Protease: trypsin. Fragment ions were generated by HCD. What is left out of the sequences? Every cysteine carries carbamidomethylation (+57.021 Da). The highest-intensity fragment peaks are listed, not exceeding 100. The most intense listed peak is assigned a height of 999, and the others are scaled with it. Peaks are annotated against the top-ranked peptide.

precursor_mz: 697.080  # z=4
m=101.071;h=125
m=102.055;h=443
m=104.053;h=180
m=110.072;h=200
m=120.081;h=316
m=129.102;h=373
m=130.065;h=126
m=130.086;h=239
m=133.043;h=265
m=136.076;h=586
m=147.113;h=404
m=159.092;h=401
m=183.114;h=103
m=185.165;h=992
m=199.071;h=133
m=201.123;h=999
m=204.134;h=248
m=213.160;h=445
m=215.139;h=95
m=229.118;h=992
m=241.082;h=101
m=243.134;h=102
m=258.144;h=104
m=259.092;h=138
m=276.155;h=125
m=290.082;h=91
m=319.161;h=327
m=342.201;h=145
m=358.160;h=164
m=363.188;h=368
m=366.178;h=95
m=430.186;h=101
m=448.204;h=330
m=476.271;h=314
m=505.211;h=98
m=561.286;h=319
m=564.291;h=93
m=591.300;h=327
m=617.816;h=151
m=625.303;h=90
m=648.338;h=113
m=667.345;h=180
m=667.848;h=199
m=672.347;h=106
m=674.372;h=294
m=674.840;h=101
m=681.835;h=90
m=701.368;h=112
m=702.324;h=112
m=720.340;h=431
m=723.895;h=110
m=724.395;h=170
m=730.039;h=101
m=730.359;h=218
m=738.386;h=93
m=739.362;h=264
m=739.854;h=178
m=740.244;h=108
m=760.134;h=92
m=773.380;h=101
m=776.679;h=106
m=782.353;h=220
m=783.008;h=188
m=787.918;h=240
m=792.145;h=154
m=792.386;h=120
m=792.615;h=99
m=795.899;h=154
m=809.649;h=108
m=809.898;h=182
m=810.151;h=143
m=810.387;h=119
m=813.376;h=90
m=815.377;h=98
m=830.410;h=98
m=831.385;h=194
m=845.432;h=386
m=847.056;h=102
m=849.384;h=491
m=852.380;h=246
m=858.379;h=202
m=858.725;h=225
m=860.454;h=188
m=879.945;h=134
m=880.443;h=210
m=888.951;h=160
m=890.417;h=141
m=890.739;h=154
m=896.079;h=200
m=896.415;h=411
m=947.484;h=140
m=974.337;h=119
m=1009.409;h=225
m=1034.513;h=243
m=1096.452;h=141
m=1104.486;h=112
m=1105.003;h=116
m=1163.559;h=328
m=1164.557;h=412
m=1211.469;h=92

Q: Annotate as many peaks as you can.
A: 147.113 = y1 +K, 276.155 = y2 +E, 363.188 = y3 +S, 476.271 = y4 +L, 591.300 = y5 +D, 720.340 = y6 +E, 849.384 = y7 +E, 1009.409 = y8 +C, 505.211 = y8^2+, 1096.452 = y9 +S, 1211.469 = y10 +D, 1104.486 = y18^2+, 782.353 = y19^3+ +H, 815.377 = y20^3+ +V, 858.379 = y21^3+ +E, 896.079 = y22^3+ +L, 213.160 = b2 +VL, 342.201 = b3 +E, 667.345 = b11^2+, 723.895 = b12^2+ +L, 787.918 = b13^2+ +Q, 845.432 = b14^2+ +D, 888.951 = b15^2+ +S, 129.102 = y1-18, 130.086 = y1-17, 258.144 = y2-18, 702.324 = y6-18, 831.385 = y7-18, 879.945 = b15-18^2+, 880.443 = b15-17^2+, 185.165 = a2, 358.160 = int(EDL), 366.178 = int(EVH), 101.071 = imm. Q, 102.055 = imm. E, 110.072 = imm. H, 133.043 = imm. C(cam), 667.848 = b11^2+ isotope, 724.395 = b12^2+ isotope, 896.415 = y22^3+ isotope

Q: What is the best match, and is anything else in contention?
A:
1) VLEVHENLDRQLQDSCEEDLSEK - 99%

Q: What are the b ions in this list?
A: b2, b3, b11, b12, b13, b14 and b15.

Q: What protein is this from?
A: Coiled-coil domain-containing protein 85C (CCDC85C, A6NKD9), residues 358 to 380.

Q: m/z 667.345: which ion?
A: m/z 667.345, ion b11^2+, the first 11 residues (VLEVHENLDRQ), charge 2+.